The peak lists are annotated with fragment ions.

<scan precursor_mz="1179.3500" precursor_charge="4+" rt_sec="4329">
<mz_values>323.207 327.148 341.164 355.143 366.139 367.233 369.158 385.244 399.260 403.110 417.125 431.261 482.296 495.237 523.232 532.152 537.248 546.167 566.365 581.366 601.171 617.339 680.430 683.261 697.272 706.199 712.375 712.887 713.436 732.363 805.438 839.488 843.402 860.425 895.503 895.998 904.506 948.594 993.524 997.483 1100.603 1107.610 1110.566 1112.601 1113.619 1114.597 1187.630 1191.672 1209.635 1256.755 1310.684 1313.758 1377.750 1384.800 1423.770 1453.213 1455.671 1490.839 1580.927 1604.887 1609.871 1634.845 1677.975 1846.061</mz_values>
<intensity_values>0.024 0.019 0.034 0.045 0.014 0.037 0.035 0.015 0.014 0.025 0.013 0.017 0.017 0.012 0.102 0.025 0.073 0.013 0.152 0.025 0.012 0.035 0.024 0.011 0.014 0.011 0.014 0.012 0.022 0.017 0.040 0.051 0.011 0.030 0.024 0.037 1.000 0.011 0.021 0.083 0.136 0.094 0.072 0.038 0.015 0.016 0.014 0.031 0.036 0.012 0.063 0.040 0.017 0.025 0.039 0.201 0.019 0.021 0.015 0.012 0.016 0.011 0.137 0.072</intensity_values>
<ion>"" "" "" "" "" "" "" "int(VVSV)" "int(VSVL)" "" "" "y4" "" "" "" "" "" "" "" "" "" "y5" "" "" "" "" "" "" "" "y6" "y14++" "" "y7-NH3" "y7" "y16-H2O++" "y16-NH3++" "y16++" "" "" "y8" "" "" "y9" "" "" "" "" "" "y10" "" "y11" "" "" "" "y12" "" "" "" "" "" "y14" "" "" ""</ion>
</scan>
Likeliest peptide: [Acetyl]-YVDGVEVHNAKTKPREEQYNSTYRVVSVLTVLHQDWLNGK 0.90
Mods: acetylation on the N-terminus; Chemical formula: C210H325N59O65; Precursor mass error: -4.9 ppm; Cleavages seen: 11 of 39; Residues whose order the peaks leave open: Y1-R24, S27-V28, L37-K40

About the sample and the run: The sample was sourced from Homo sapiens. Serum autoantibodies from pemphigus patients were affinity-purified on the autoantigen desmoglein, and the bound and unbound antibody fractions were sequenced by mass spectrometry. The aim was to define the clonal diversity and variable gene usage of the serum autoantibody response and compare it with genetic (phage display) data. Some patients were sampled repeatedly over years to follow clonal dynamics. The sample: material: serum antibodies; clinical group: pemphigus; extract: desmoglein affinity-purified (bound) fraction; method: LC-MS/MS, Q Exactive Plus. For these spectra the fragmentation method was HCD.